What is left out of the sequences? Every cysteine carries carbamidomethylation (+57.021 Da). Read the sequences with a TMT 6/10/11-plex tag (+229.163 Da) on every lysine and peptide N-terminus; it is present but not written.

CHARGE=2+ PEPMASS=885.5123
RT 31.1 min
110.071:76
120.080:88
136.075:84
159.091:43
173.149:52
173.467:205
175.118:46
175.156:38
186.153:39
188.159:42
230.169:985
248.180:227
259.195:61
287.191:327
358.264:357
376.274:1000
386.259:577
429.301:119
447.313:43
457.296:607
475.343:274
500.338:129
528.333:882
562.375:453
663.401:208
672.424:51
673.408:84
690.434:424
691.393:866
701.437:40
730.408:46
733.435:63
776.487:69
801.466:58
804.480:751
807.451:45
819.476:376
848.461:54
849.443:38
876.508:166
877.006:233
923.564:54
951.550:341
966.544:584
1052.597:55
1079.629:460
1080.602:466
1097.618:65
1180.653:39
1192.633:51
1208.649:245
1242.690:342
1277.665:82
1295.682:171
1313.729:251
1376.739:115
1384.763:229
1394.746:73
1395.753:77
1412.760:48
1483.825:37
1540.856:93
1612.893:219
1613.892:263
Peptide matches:
1) GVAAYLFEQSVK, almost certain
Molecular formula: C77[13C]8H134N16[15N]2O22
Precursor mass error: -1.6 ppm
Intensity explained: 84%
Backbone bonds with an ion: 11 of 11
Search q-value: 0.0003
Source protein: Neutral ceramidase (CTHT_0041230, G0SA72)
Protein's organism: Chaetomium thermophilum
Measured neutral mass: 1769.010 Da
Annotated peaks: immonium F at 120.080; immonium Y at 136.075; intact tag at 230.169; a1 at 259.195; b1 at 287.191; a2 at 358.264; y1 at 376.274; b2 at 386.259; a3 at 429.301; b3 at 457.296; y2 at 475.343; a4 at 500.338; b4 at 528.333; y3 at 562.375; a5 at 663.401; y4-H2O at 672.424; y4-NH3 at 673.408; y4 at 690.434; b5 at 691.393; a6 at 776.487; y5-H2O at 801.466; b6 at 804.480; y5 at 819.476; parent-H2O(2+) at 876.508; parent-NH3(2+) at 877.006; b7 at 951.550; y6 at 966.544; y7 at 1079.629; a9 at 1180.653; b9 at 1208.649; y8 at 1242.690; b10-H2O at 1277.665; b10 at 1295.682; y9 at 1313.729; b11-H2O at 1376.739; y10 at 1384.763; b11 at 1394.746; b11 M+1 at 1395.753; y11 at 1483.825

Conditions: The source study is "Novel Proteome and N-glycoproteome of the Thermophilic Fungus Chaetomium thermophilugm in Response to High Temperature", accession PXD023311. The specimen is from Thermochaetoides thermophila. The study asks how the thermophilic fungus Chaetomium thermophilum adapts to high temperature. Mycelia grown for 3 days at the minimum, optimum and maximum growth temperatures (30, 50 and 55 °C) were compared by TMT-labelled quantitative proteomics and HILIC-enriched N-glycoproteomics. Sample details: strain: CGMCC 3.17990; material: mycelium; medium: CCM medium; time: 3 days growth; temperature: 30, 50 and 55 °C mixed in one TMT set; fraction: 18. Proteins were digested with trypsin. Tandem mass spectra were obtained on Q Exactive Plus by means of HCD fragmentation.